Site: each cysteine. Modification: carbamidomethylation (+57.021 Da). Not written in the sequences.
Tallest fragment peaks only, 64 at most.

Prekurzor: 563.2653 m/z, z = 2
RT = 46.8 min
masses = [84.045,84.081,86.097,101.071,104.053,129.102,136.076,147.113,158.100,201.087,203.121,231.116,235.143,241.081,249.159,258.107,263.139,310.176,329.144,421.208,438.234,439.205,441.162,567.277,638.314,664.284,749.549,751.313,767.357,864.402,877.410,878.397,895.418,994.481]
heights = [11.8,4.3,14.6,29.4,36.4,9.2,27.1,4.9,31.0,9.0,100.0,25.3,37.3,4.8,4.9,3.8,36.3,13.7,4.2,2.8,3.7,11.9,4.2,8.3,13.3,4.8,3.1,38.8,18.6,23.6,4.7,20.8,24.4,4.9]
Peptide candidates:
1. MVQEAEQYK | very high, 99%
Monoisotopic mass: 1124.5172 Da | Precursor mass error: -1.0 ppm | Cleavages seen: 8 of 8 | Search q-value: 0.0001 | Residues the ladder does not order: none
Matched peaks: 147.113 = y1; 310.176 = y2; 438.234 = y3; 567.277 = y4; 638.314 = y5; 767.357 = y6; 895.418 = y7; 994.481 = y8; 231.116 = b2; 129.102 = y1-H2O; 421.208 = y3-NH3; 877.410 = y7-H2O; 878.397 = y7-NH3; 439.205 = y7-H2O 2+; 203.121 = a2; 201.087 = internal EA; 258.107 = internal QE; 329.144 = internal QEA; 84.045 = Imm-E-H2O; 84.081 = Imm-K-NH3; 101.071 = Imm-Q; 104.053 = Imm-M; 136.076 = Imm-Y

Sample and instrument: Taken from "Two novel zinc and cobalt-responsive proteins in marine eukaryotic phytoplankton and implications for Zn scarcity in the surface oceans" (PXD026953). The sample: organism: Thalassiosira pseudonana; strain: CCMP1335; material: whole cells; treatment: zinc added (no cobalt); time: log phase; medium: EDTA-buffered trace metal seawater medium. Digested with trypsin. Mass spectrometer used: Q Exactive.